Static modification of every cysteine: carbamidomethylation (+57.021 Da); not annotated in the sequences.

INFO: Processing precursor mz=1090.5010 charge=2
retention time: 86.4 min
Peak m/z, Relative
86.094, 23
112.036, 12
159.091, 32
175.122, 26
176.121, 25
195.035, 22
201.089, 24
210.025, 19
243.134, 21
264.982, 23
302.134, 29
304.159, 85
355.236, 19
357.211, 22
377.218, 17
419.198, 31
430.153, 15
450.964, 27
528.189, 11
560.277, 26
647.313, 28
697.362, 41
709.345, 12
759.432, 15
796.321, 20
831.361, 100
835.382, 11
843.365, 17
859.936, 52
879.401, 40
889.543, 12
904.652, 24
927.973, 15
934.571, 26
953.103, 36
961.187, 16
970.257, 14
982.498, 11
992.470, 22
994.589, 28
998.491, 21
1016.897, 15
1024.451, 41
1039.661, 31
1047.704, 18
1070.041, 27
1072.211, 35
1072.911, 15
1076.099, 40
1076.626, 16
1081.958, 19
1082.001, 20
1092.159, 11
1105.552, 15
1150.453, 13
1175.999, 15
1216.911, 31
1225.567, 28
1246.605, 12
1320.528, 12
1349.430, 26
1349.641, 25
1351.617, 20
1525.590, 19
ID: IIQQCVDLLEDWPEDER, carrying a sodium ion in place of a proton (+21.982 Da) at an undetermined site, 0.25
Neutral mass: 2178.987 Da
Peak identities: immonium L/I (86.094), immonium W (159.091), y1 (175.122), y2 (304.159), b3 (355.236), y6 (831.361), b7 (879.401), b8 (992.470), p-NH3^2 (1082.001), b9 (1105.552), b11 (1349.641)

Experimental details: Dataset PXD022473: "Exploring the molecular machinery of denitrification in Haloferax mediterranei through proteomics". Sample species: Haloferax mediterranei ATCC 33500. Recorded for this sample: strain: R-4 (ATCC 33500); material: membrane fraction (detergent micelles); genotype: wild type; treatment: anaerobic with 50 mM nitrate (denitrifying); time: 6 days anaerobic incubation; medium: 20% salt water with 0.5% yeast extract; extract: Triton X-100 solubilised membrane proteins; method: reversed-phase peptide LC, positive ESI QTOF, Auto MS/MS. The sample was digested using trypsin. Fragmentation | CID.